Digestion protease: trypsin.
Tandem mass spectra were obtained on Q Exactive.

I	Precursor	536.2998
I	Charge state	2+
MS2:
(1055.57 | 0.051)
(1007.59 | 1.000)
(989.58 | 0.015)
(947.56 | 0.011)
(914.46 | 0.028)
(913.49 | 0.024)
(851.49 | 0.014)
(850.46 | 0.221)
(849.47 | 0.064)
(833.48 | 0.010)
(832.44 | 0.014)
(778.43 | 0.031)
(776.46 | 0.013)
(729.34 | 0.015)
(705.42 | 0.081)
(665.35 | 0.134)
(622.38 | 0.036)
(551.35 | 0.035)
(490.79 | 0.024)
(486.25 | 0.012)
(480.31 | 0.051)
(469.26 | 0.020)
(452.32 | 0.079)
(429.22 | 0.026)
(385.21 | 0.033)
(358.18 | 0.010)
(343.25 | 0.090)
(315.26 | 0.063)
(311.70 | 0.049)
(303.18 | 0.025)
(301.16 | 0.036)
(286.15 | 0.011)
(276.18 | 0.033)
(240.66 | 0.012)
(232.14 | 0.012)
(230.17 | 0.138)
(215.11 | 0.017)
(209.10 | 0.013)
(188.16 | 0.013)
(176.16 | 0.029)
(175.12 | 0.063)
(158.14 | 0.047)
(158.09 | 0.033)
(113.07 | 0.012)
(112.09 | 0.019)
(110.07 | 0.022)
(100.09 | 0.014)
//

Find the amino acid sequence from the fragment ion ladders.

Precursor m/z 536.2998, charge 2+, neutral mass 1070.585 Da.

y series, read from the C-terminus, beginning at water plus a proton (19.018):
y1 175.12: +156.10 = R
y2 232.14: +57.02 = G
y3 303.18: +71.04 = A
y(n) 729.34: +426.16 = a stretch of undetermined residues
End of the y ladder to MH+: 342.25 = L/I with the terminal +229.16

b ladder, starting at 1.007 for a proton, read from the N-terminus:
b1 343.25: +342.24 = L/I with the terminal +229.16
b2 480.31: +137.06 = H
b3 551.35: +71.04 = A
b4 622.38: +71.03 = A

Across the two ladders, b 622.38 to the complement of y 303.18: 147.04 = M(+15.99)

This spectrum was matched to [+229.1629]-LHAAM[+15.9949]AGR, which has a computed mass of 1070.586 Da. Note that the steps do not separate L from I.

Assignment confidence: high
Fragment assignments:
* 175.12 = y1
* 232.14 = y2
* 303.18 = y3
* 729.34 = y7
* 343.25 = b1
* 480.31 = b2
* 551.35 = b3
* 622.38 = b4
* 311.70 = b4^2
* 385.21 = b5^2
* 158.09 = y1-NH3
* 215.11 = y2-NH3
* 286.15 = y3-NH3
* 665.35 = y7-CH4SO
* 705.42 = b5-CH4SO
* 776.46 = b6-CH4SO
* 833.48 = b7-CH4SO
* 315.26 = a1
* 452.32 = a2
* 110.07 = imm. H
* 112.09 = imm. R-NH3
* 230.17 = whole tag